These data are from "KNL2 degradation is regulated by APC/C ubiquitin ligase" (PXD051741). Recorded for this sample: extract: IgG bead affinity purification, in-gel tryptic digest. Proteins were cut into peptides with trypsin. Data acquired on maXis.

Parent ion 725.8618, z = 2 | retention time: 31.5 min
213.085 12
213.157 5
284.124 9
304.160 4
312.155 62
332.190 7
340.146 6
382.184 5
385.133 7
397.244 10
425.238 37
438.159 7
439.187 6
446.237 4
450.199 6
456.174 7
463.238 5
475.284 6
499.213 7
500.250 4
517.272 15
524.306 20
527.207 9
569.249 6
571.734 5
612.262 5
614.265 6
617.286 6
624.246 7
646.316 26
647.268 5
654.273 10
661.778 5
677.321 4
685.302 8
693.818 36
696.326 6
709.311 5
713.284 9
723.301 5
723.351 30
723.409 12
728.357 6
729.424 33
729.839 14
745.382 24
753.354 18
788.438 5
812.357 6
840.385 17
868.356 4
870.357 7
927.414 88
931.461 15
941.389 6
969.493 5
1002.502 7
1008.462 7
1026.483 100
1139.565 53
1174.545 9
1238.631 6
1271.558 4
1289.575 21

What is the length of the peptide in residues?
The peptide is 13 residues long.

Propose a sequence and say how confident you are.
DPVIVSSGQTYER (confidence 99%)

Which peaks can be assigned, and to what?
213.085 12 b2
213.157 5 internal-VI
284.124 9 n/a
304.160 4 y2
312.155 62 b3
332.190 7 n/a
340.146 6 n/a
382.184 5 n/a
385.133 7 n/a
397.244 10 a4
425.238 37 b4
438.159 7 n/a
439.187 6 n/a
446.237 4 n/a
450.199 6 y3-NH3
456.174 7 n/a
463.238 5 n/a
475.284 6 n/a
499.213 7 n/a
500.250 4 n/a
517.272 15 n/a
524.306 20 b5
527.207 9 n/a
569.249 6 n/a
571.734 5 n/a
612.262 5 n/a
614.265 6 n/a
617.286 6 n/a
624.246 7 n/a
646.316 26 n/a
647.268 5 n/a
654.273 10 n/a
661.778 5 n/a
677.321 4 n/a
685.302 8 n/a
693.818 36 n/a
696.326 6 y5
709.311 5 n/a
713.284 9 n/a
723.301 5 n/a
723.351 30 n/a
723.409 12 n/a
728.357 6 n/a
729.424 33 n/a
729.839 14 n/a
745.382 24 n/a
753.354 18 y6
788.438 5 n/a
812.357 6 n/a
840.385 17 y7
868.356 4 n/a
870.357 7 n/a
927.414 88 y8
931.461 15 n/a
941.389 6 n/a
969.493 5 n/a
1002.502 7 n/a
1008.462 7 y9-H2O
1026.483 100 y9
1139.565 53 y10
1174.545 9 n/a
1238.631 6 y11
1271.558 4 n/a
1289.575 21 n/a